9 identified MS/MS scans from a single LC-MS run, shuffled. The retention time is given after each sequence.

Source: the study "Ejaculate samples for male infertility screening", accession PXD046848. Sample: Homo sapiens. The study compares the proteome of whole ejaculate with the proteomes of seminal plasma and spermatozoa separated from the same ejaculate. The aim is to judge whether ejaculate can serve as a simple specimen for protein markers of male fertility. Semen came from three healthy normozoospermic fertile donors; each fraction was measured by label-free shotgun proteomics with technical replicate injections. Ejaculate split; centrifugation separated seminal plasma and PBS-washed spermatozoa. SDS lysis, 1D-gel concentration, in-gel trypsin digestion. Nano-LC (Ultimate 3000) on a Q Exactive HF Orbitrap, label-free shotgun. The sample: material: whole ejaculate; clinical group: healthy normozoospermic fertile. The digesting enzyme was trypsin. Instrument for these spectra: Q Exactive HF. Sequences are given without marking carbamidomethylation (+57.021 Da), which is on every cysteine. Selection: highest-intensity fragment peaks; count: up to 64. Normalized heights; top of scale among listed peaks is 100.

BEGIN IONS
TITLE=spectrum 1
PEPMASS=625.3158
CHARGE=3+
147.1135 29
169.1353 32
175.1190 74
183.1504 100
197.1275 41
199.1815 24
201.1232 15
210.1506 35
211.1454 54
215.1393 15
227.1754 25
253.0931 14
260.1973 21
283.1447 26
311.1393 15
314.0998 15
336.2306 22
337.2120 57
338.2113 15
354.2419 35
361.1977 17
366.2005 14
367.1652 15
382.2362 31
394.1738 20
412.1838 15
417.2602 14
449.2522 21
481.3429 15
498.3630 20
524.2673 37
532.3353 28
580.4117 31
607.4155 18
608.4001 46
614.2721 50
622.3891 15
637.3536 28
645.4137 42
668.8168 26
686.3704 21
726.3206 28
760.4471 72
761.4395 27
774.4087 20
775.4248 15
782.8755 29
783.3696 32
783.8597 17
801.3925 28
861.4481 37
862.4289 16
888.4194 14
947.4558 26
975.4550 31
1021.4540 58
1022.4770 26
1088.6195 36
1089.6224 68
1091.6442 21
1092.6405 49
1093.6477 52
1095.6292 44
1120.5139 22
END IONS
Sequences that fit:
#1 VPIIDSEVCSHLYWR | 99%
Peak assignments: 175.12 (y1+), 1021.45 (y7+), 197.13 (b2+), 861.45 (y6+), 524.27 (y3+), 169.14 (a2+), 782.88 (y12++), 726.32 (y11++), 637.35 (y4+), 668.82 (y10++), 1120.51 (y8+), 774.41 (y5+), 361.20 (y2+)
Likely interfering peptide: FLRPGDDSSHDLMLLR (3+, m/z 624.65): 417.26 (b3+), 645.41 (y5+), 801.39 (b7+), 888.42 (b8+), 975.46 (b9+)
Recorded at 49.0 min

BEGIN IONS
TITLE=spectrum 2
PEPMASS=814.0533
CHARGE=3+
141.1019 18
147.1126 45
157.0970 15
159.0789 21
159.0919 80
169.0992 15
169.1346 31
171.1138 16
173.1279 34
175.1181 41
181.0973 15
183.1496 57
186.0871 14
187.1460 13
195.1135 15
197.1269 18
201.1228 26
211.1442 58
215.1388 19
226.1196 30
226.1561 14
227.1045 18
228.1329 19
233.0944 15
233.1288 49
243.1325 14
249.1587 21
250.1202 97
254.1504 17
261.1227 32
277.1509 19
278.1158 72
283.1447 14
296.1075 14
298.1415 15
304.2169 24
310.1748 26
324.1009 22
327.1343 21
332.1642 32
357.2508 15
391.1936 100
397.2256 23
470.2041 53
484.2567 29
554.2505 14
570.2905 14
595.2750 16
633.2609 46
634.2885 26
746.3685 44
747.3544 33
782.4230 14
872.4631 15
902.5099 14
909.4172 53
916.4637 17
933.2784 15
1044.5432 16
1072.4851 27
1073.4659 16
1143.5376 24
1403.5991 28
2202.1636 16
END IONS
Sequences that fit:
#1 NYLYPIWSPYAYYLYCYK | 99%
Peak assignments: 391.19 (b3+), 250.12 (a2+), 159.09 (imm. W), 278.12 (b2+), 470.20 (y3+), 909.42 (y6+), 633.26 (y4+), 147.11 (y1+), 746.37 (y5+), 484.26 (int PIWS), 1072.49 (y7+), 310.17 (y2+), 634.29 (b5-NH3+), 1143.54 (y8+), 397.23 (int PIW), 554.25 (b4+)
Recorded at 79.0 min

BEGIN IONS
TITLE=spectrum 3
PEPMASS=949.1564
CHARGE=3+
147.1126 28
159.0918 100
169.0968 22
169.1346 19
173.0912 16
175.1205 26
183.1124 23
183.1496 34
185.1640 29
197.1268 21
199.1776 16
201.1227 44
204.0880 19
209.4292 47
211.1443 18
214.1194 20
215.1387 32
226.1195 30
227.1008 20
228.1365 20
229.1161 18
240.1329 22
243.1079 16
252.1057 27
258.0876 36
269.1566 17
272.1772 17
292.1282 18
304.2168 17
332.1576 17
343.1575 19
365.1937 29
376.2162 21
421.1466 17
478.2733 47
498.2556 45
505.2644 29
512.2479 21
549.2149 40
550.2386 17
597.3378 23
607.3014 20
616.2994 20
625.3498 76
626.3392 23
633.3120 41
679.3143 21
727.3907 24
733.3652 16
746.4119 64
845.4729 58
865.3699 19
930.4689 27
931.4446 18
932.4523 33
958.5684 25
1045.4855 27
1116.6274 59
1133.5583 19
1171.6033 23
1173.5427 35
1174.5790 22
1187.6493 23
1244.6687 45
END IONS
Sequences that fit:
#1 GGHLLFPCYQWLEGAGTLVLQEGTAK | 90%
Peak assignments: 159.09 (imm. W), 625.35 (b6+), 746.41 (y7+), 1116.63 (y11+), 845.47 (y8+), 478.27 (b5+), 1244.67 (y13+), 201.12 (y2-NH3+), 633.31 (y6+), 258.09 (int PC), 1173.54 (b10+), 215.14 (int TL), 505.26 (y5+), 365.19 (b4+), 147.11 (y1+), 1045.49 (b9+), 252.11 (b3+), 958.57 (y9+), 1187.65 (y12+), 376.22 (y4+), 197.13 (int TL-H2O), 616.30 (y6-NH3+), 292.13 (int YQ), 173.09 (int TA)
Recorded at 76.0 min

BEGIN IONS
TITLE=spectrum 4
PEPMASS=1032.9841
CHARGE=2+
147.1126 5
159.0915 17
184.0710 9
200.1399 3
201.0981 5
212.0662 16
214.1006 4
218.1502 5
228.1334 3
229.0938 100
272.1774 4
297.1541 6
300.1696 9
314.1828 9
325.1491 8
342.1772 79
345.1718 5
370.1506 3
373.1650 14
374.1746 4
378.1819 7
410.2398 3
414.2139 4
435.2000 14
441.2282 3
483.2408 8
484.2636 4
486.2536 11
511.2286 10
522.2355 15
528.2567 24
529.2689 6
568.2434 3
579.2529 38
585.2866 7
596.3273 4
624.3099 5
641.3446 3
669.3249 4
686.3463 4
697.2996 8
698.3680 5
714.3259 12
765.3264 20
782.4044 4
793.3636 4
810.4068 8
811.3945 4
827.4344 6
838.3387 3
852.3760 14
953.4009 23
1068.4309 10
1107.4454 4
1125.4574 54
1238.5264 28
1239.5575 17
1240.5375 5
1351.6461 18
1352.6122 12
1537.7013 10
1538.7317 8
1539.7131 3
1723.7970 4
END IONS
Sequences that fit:
#1 NNIWWLIGDTSWGSGCAK | 99%
Peak assignments: 229.09 (b2+), 342.18 (b3+), 1125.46 (y11+), 579.25 (y6+), 1238.53 (y12+), 528.26 (b4+), 953.40 (y9+), 765.33 (y7+), 1351.65 (y13+), 159.09 (imm. W), 212.07 (b2-NH3+), 522.24 (y5+), 373.17 (int WW), 852.38 (y8+), 435.20 (y4+), 714.33 (b5+), 486.25 (int IWW), 1068.43 (y10+), 1537.70 (y14+), 511.23 (b4-NH3+), 314.18 (a3+), 300.17 (int IW), 810.41 (b6-NH3+), 325.15 (b3-NH3+), 697.30 (b5-NH3+), 378.18 (y3+), 827.43 (b6+), 345.17 (int WW-CO), 218.15 (y2+), 201.10 (a2+), 147.11 (y1+), 1107.45 (y11-H2O+), 272.18 (int IW-CO), 1723.80 (y15+), 414.21 (int NIW), 228.13 (int NI), 200.14 (y2-H2O+)
Recorded at 71.3 min

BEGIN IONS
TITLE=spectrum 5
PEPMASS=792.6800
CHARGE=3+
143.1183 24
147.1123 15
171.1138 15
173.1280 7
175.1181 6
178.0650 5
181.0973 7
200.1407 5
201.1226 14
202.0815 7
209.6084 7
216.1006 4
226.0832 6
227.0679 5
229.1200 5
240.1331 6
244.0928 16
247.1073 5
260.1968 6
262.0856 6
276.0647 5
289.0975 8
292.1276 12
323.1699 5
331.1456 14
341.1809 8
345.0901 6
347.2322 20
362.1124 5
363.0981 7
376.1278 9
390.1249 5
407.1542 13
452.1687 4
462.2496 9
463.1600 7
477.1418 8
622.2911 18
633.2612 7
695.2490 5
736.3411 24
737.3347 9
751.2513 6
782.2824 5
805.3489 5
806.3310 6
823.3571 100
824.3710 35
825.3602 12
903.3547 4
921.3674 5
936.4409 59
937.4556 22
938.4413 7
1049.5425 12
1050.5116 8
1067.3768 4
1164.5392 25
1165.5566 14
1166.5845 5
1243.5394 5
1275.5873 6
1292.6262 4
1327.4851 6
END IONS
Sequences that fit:
#1 GLCTNSCQYQDLLSNCDSLK | 99%
Peak assignments: 823.36 (y7+), 936.44 (y8+), 1164.54 (y10+), 143.12 (a2+), 736.34 (y6+), 347.23 (y3+), 622.29 (y5+), 244.09 (int QD), 147.11 (y1+), 171.11 (b2+), 331.15 (b3+), 201.12 (int LS), 407.15 (int YQD), 1049.54 (y9+), 292.13 (int QY), 376.13 (int CTN), 462.25 (y4+), 477.14 (int SNCD), 289.10 (int CQ), 463.16 (int CTNS), 633.26 (b6+), 363.10 (int CDS), 202.08 (int NS), 173.13 (int LS-CO), 260.20 (y2+), 1327.49 (b11+), 806.33 (y7-NH3+), 262.09 (int CT), 345.09 (int CDS-H2O), 1275.59 (y11-NH3+), 805.35 (y7-H2O+), 229.12 (int DL), 921.37 (b8+), 362.11 (int NSC), 276.06 (int CD), 903.35 (b8-H2O+), 1067.38 (b9-NH3+), 1292.63 (y11+), 216.10 (int TN)
Recorded at 40.9 min

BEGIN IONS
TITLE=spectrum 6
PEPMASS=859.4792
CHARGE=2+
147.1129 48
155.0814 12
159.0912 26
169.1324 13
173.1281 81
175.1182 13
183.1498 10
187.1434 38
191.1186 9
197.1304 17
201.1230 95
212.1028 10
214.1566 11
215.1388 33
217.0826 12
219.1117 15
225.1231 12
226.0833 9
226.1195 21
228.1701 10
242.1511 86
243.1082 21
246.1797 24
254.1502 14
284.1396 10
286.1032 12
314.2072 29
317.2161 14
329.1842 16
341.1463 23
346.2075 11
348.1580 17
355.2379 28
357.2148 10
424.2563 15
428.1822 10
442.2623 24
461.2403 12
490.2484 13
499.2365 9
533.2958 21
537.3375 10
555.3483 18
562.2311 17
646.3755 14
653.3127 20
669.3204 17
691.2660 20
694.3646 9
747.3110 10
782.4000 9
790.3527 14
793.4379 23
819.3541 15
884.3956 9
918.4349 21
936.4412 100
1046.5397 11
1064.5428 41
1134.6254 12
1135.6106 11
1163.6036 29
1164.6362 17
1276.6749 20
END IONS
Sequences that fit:
#1 SILQLVKPWYDEVK | 99%
Peak assignments: 936.44 (y7+), 201.12 (b2+), 242.15 (int LQ), 173.13 (a2+), 147.11 (y1+), 1064.54 (y8+), 314.21 (b3+), 1163.60 (y9+), 159.09 (imm. W), 246.18 (y2+), 442.26 (b4+), 918.43 (y7-H2O+), 691.27 (int PWYDE), 1276.67 (y10+), 653.31 (y5+), 555.35 (b5+), 562.23 (int PWYD), 424.26 (b4-H2O+), 490.25 (y4+), 1046.54 (y8-H2O+), 228.17 (y2-H2O+), 284.14 (int PW), 357.21 (y3-H2O+), 537.34 (b5-H2O+), 694.36 (y11-NH3++)
Likely interfering peptide: TLNQPDSQLQLTTGNGLFLSEGLK (3+, m/z 858.79): 215.14 (b2+), 317.22 (y3+), 646.38 (y6+), 669.32 (b6+), 793.44 (y7+)
Recorded at 59.9 min

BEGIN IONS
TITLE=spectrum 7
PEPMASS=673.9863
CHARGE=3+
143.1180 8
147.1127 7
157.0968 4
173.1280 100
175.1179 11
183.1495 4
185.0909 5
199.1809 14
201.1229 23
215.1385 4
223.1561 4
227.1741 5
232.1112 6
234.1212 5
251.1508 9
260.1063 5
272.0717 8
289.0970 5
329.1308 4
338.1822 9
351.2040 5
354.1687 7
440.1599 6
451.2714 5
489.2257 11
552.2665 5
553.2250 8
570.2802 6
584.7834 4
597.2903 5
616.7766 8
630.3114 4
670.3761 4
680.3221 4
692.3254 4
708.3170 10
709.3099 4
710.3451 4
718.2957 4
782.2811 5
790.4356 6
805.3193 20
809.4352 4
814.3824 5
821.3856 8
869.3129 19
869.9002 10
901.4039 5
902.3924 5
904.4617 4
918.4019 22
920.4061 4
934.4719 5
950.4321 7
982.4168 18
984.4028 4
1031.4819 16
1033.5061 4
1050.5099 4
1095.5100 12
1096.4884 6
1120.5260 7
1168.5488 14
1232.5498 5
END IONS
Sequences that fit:
#1 SLQCVSLHLLSNDM(+15.99)CAR | 99%
Peak assignments: 173.13 (a2+), 201.12 (b2+), 918.40 (y8-CH4SO+), 805.32 (y7-CH4SO+), 869.31 (y7+), 982.42 (y8+), 1168.55 (y10-CH4SO+), 199.18 (int LL-CO), 1095.51 (y9+), 489.23 (y4-CH4SO+), 175.12 (y1+), 708.32 (y12-NH3++), 251.15 (int LH), 338.18 (int SLH), 553.23 (y4+), 616.78 (y10++), 570.28 (b5-H2O+), 232.11 (int CV-CO), 289.10 (int QC), 1232.55 (y10+), 782.28 (y6+), 227.17 (int LL), 901.40 (y15-H2O++), 260.11 (int CV), 223.16 (int LH-CO), 718.30 (y6-CH4SO+)
Recorded at 39.4 min

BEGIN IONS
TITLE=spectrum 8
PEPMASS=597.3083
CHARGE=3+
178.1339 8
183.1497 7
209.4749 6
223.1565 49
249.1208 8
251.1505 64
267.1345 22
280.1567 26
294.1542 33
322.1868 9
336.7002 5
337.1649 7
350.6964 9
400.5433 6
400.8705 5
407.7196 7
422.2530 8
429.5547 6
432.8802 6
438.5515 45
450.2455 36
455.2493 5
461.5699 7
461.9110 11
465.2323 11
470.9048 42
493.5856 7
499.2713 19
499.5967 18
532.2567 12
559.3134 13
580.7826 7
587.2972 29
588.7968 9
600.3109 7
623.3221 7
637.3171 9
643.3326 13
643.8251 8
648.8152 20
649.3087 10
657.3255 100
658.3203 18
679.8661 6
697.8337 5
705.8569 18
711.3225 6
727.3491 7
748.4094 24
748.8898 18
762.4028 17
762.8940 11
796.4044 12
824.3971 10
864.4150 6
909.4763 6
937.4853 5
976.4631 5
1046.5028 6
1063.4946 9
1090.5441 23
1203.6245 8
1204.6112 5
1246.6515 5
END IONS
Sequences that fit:
#1 HLAQHLNNDRNPLFT | 99%
Peak assignments: 657.33 (b11++), 251.15 (b2+), 223.16 (a2+), 450.25 (b4+), 294.15 (b5++), 587.30 (b5+), 1090.54 (y9+), 267.13 (y2+), 648.82 (b11-NH3++), 705.86 (b12++), 762.40 (b13++), 559.31 (a5+), 322.19 (b3+), 350.70 (b6++), 249.12 (y2-H2O+), 422.25 (a4+), 1203.62 (y10+), 600.31 (b10++), 337.16 (int AQH), 407.72 (b7++)
Recorded at 23.8 min

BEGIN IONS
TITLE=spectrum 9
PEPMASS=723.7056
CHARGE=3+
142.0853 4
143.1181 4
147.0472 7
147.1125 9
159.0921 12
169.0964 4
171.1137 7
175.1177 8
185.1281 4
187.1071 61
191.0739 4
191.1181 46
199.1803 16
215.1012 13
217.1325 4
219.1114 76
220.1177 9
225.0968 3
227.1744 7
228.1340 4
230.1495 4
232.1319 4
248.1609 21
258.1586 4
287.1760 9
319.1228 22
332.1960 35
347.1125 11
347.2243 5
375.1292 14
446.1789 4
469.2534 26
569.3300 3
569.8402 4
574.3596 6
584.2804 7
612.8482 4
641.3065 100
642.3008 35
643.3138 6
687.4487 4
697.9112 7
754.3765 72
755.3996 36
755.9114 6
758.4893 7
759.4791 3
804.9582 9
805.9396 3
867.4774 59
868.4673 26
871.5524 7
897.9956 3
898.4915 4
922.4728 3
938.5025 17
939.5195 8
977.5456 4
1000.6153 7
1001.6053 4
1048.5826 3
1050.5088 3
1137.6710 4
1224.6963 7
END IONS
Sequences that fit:
#1 DVCWVDGISHELAINLVTK | 99%
Peak assignments: 187.11 (a2+), 248.16 (y2+), 375.13 (b3+), 215.10 (b2+), 159.09 (imm. W), 147.11 (y1+), 804.96 (y15++), 1000.62 (y9+), 871.55 (y8+), 758.49 (y7+), 697.91 (y13++), 1224.70 (y11+), 574.36 (y5+), 347.22 (y3+), 1137.67 (y10+), 898.49 (y16++ isotope), 230.15 (y2-H2O+), 612.85 (y11++), 687.45 (y6+), 569.33 (y10++), 898.00 (y16++)
Recorded at 69.9 min